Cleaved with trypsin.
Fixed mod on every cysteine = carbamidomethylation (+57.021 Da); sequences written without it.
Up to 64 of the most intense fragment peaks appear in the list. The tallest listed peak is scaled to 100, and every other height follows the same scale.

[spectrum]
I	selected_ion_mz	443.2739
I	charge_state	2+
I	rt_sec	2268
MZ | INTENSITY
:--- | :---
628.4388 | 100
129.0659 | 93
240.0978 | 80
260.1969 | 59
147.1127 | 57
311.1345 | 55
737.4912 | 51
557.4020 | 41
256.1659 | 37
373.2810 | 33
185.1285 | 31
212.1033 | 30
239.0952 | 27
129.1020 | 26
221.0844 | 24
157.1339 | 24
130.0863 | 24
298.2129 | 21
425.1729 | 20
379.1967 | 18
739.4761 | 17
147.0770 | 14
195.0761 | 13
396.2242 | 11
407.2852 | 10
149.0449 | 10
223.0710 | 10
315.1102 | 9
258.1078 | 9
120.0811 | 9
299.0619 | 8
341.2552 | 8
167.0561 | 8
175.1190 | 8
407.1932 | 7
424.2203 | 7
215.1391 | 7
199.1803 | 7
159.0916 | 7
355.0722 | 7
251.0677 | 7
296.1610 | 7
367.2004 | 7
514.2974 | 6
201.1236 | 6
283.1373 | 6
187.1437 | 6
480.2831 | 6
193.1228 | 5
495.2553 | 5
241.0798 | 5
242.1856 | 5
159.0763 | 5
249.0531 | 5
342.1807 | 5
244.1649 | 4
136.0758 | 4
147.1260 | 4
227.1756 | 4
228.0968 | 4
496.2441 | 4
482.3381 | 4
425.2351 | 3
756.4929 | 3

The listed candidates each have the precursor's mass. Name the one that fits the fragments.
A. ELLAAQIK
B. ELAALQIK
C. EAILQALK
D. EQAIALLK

Chosen: D (EQAIALLK). Matched ions (b and y): 3 for A, 3 for B, 3 for C and 7 for D.

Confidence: 99%
Annotated peaks: 628.4388 -> y6, 240.0978 -> b2-H2O, 260.1969 -> y2, 147.1127 -> y1, 311.1345 -> b3-H2O, 557.4020 -> y5, 256.1659 -> int AIA, 373.2810 -> y3, 185.1285 -> int AI, 129.1020 -> y1-H2O, 157.1339 -> int AI-CO, 130.0863 -> y1-NH3, 298.2129 -> int IAL, 739.4761 -> y7-NH3, 258.1078 -> b2, 424.2203 -> b4-H2O, 199.1803 -> int LL-CO, 495.2553 -> b5-H2O, 241.0798 -> b2-NH3, 242.1856 -> y2-H2O, 227.1756 -> int LL, 496.2441 -> b5-NH3, 756.4929 -> y7